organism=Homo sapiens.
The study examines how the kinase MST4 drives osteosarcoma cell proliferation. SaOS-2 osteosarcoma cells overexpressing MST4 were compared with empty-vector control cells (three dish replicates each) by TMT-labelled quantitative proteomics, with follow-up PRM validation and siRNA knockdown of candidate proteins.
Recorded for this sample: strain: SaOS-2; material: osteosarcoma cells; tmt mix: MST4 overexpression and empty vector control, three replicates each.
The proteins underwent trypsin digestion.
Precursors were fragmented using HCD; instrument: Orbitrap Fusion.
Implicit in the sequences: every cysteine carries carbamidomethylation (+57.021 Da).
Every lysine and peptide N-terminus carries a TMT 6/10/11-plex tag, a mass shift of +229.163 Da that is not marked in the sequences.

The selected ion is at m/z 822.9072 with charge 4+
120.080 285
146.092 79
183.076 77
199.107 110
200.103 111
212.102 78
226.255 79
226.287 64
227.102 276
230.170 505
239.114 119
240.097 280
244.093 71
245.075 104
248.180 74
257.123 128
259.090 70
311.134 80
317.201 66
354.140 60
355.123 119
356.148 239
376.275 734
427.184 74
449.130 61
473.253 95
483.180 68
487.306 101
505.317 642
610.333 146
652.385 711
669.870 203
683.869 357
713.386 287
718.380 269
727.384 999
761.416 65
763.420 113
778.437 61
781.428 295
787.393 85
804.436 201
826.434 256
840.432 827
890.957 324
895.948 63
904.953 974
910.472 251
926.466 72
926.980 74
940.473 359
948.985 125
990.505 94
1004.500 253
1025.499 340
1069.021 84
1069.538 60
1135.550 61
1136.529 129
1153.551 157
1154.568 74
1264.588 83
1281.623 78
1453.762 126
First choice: SFGTRPLSSGFSPEEAQQQDEEFEK - 99%
Calculated monoisotopic mass: 3287.5988 Da | Matched intensity: 74% | Bonds covered: 16 of 24 | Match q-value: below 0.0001 | Protein: 182 kDa tankyrase-1-binding protein (TNKS1BP1, Q9C0C2) | Taxon: Homo sapiens
Fragment annotation:
120.080 285 Imm-F
146.092 79 ?
183.076 77 ?
199.107 110 int. PE-CO
200.103 111 int. AQ
212.102 78 ?
226.255 79 ?
226.287 64 ?
227.102 276 int. PE
230.170 505 whole tag
239.114 119 ?
240.097 280 ?
244.093 71 int. QD
245.075 104 int. DE
248.180 74 ?
257.123 128 int. QQ
259.090 70 int. EE
311.134 80 ?
317.201 66 b1
354.140 60 ?
355.123 119 ?
356.148 239 ?
376.275 734 y1
427.184 74 int. PEEA
449.130 61 ?
473.253 95 ?
483.180 68 ?
487.306 101 y2-H2O
505.317 642 y2
610.333 146 b10^2
652.385 711 y3
669.870 203 ?
683.869 357 b11^2
713.386 287 ?
718.380 269 b12-H2O^2
727.384 999 b12^2
761.416 65 b5-NH3
763.420 113 y4-H2O
778.437 61 b5
781.428 295 y4
787.393 85 ?
804.436 201 ?
826.434 256 ?
840.432 827 b14^2
890.957 324 ?
895.948 63 b15-H2O^2
904.953 974 b15^2
910.472 251 y5
926.466 72 ?
926.980 74 ?
940.473 359 b16^2
948.985 125 ?
990.505 94 ?
1004.500 253 b17^2
1025.499 340 y6
1069.021 84 ?
1069.538 60 ?
1135.550 61 y7-H2O
1136.529 129 y7-NH3
1153.551 157 y7
1154.568 74 ?
1264.588 83 y8-NH3
1281.623 78 y8
1453.762 126 b12